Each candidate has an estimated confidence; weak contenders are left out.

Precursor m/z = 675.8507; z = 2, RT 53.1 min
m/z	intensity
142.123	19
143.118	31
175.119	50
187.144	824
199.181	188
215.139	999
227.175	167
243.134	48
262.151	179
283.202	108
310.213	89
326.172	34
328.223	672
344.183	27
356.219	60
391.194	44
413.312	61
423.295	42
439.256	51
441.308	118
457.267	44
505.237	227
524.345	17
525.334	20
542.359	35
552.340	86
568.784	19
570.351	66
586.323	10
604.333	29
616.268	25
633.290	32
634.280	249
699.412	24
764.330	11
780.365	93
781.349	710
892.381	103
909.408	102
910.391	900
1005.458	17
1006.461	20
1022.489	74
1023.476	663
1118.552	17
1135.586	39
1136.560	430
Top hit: TLLLEFQ(+0.98)NESR
Probability: 98%
Modifications: deamidation on Q7; Elemental formula: C59H95N15O21; Calculated monoisotopic mass: 1349.6827 Da; Error: +3.1 ppm; Bond coverage: 9 of 10; Organism: Homo sapiens; Observed mass: 1349.687 Da
Peak identities:
175.119	y1
187.144	a2
199.181	internal-LL-CO
215.139	b2
227.175	internal-LL
243.134	internal-LE
262.151	y2
310.213	b3-H2O
328.223	b3
356.219	internal-LLE
391.194	y3
413.312	a4
423.295	b4-H2O
441.308	b4
505.237	y4
542.359	a5
552.340	b5-H2O
568.784	y9++
570.351	b5
616.268	y5-H2O
634.280	y5
699.412	b6-H2O
764.330	y6-NH3
781.349	y6
892.381	y7-H2O
910.391	y7
1005.458	y8-H2O
1006.461	y8-H2O isotope
1023.476	y8
1118.552	y9-H2O
1136.560	y9

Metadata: Biological source: Homo sapiens. Enzyme used for proteolysis: trypsin. MS/MS fragmentation: HCD.